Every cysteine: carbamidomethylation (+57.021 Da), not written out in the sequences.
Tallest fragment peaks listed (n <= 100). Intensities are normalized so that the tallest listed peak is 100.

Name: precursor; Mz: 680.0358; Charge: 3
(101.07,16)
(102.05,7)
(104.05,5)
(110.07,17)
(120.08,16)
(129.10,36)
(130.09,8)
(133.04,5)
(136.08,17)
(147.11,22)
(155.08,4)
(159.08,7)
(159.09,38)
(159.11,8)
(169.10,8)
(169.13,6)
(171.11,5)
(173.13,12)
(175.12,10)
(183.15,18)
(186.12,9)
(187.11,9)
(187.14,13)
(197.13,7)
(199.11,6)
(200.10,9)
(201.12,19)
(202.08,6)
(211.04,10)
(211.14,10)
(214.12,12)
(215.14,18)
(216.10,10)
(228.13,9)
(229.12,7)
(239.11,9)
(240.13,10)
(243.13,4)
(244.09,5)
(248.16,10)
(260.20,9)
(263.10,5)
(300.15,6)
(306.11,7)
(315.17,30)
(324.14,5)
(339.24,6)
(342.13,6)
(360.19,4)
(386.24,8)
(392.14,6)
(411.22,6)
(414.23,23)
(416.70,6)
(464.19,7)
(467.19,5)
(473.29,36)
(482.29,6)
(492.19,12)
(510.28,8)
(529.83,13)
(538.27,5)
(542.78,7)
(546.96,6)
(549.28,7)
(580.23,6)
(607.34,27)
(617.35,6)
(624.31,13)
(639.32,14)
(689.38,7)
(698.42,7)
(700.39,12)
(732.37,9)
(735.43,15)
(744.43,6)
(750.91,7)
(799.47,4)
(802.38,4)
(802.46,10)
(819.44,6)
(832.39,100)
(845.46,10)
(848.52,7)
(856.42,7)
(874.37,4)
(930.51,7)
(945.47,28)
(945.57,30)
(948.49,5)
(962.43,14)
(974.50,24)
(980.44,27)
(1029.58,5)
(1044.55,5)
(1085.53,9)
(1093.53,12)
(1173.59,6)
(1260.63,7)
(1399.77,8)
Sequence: LTWHTPEDIPIKPVYTK
Estimated probability: 99%
Modified residues: none
Theoretical neutral mass: 2037.0935 Da
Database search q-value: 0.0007
Protein match: methylmalonyl-CoA mutase (LOC116299207, A0A6P8I564)
Measured neutral mass: 2037.086 Da
Stretches of unproven order: L1-T2, P6-D8
Ion assignments:
102.05 → imm. E
110.07 → imm. H
129.10 → y1-H2O
130.09 → y1-NH3
136.08 → imm. Y
147.11 → y1
159.09 → imm. W
187.14 → a2
197.13 → b2-H2O
215.14 → b2
248.16 → y2
339.24 → int(PIK)
342.13 → int(PED)
360.19 → int(PVY)
411.22 → y3
473.29 → y8 2+
510.28 → y4
529.83 → y9 2+
538.27 → b4
607.34 → y5
639.32 → b5
698.42 → int(PIKPVY)
700.39 → y12 2+
735.43 → y6
750.91 → y13 2+
819.44 → y14 2+
848.52 → y7
945.57 → y8
962.43 → b8-H2O
980.44 → b8
1093.53 → b9
1399.77 → y12

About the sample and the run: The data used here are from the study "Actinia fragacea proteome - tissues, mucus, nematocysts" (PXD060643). The sample comes from Actinia fragacea. The sample: extract: SDT buffer protein extract, trypsin digest. Enzymatic digestion was performed using trypsin. The instrument in this experiment was Q Exactive HF; ions were fragmented by HCD.